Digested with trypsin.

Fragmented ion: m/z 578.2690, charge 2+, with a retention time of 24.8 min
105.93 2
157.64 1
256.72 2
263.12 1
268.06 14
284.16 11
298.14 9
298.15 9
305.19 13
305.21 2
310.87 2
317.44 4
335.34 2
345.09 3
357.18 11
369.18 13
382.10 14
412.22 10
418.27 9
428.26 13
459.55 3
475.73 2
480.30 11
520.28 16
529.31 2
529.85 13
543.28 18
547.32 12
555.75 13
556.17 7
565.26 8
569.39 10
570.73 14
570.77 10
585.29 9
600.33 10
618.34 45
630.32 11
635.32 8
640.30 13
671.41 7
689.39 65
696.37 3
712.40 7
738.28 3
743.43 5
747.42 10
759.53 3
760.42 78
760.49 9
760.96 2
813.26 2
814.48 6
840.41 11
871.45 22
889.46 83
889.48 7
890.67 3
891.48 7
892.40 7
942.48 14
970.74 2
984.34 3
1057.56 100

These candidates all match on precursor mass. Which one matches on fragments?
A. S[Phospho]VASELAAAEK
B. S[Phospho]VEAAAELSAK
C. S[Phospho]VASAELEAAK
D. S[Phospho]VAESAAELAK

B, peptide S[Phospho]VEAAAELSAK. Per candidate, the matched b and y ions number 1 for A, 8 for B, 1 for C and 2 for D.

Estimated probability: 99%
Fragment annotation: 305.19 is y3; 418.27 is y4; 547.32 is y5; 618.34 is y6; 689.39 is y7; 760.42 is y8; 889.46 is y9; 738.28 is b7; 529.31 is y5-H2O; 600.33 is y6-H2O; 871.45 is y9-H2O; 298.14 is b3-H3PO4; 369.18 is b4-H3PO4; 640.30 is b7-H3PO4; 840.41 is b9-H3PO4